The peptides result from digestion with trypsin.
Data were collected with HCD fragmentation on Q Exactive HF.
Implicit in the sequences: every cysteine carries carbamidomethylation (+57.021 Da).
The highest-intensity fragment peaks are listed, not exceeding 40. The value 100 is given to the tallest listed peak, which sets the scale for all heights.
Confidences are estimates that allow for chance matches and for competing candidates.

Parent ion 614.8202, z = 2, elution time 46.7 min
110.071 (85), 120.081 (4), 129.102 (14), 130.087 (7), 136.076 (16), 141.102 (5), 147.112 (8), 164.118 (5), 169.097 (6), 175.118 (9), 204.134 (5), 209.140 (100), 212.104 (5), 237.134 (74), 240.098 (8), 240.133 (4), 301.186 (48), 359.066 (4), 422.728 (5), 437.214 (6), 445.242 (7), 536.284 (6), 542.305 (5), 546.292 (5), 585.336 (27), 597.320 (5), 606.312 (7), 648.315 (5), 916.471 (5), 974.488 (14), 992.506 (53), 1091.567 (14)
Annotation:
147.112,y1 +K
204.134,y2 +G
301.186,y3 +P
445.242,y5 +GS
546.292,y6 +T
992.506,y10
1091.567,y11 +V
237.134,b2 +HV
437.214,b4 +AE
536.284,b5 +V
129.102,y1-H2O
130.087,y1-NH3
974.488,y10-H2O
209.140,a2
606.312,precursor-NH3^2+
110.071,imm(H)
120.081,imm(F)
Hits:
* HVAEVFTGSPGK	0.99
Formula: C55H85N15O17; Calculated mass: 1227.6248 Da; Error: +0.9 ppm; Matched intensity: 80%; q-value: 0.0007; Precursor neutral mass: 1227.626 Da; Peptide ends: one end was not made by the enzyme; Residues the ladder does not order: A3-E4, G8-S9